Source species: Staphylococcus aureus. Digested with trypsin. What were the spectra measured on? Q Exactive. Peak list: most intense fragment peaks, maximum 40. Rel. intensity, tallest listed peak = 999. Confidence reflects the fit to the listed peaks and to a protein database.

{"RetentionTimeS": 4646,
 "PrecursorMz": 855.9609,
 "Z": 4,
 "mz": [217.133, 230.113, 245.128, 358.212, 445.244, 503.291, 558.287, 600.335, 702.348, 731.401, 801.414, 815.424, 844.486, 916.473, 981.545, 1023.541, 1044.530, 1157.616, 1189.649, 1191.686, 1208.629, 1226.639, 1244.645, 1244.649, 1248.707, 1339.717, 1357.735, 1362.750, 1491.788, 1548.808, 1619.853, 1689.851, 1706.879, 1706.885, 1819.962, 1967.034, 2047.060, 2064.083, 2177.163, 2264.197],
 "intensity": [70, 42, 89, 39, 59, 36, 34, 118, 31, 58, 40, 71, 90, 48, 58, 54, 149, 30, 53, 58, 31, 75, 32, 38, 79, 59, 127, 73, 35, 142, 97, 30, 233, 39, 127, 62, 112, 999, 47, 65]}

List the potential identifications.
{"KDLSGVSQTQISLPFISAGENGPLHLEVNLTR": "high"}

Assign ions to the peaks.
217.133	internal PF-CO
230.113	internal QT
245.128	internal PF
358.212	internal LPF
445.244	internal SLPF
503.291	y4
600.335	b6
731.401	y6
801.414	y15-H2O²⁺
815.424	b8
844.486	y7
916.473	b9
981.545	y8
1023.541	y19-H2O²⁺
1044.530	b10
1157.616	b11
1191.686	y10
1226.639	b12-H2O
1244.649	b12
1248.707	y11
1339.717	b13-H2O
1357.735	b13
1362.750	y12
1491.788	y13
1548.808	y14
1619.853	y15
1689.851	y16-NH3
1706.879	y16
1819.962	y17
1967.034	y18
2047.060	y19-NH3
2064.083	y19
2177.163	y20
2264.197	y21

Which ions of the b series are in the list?
b6, b8, b9, b10, b11, b12 and b13.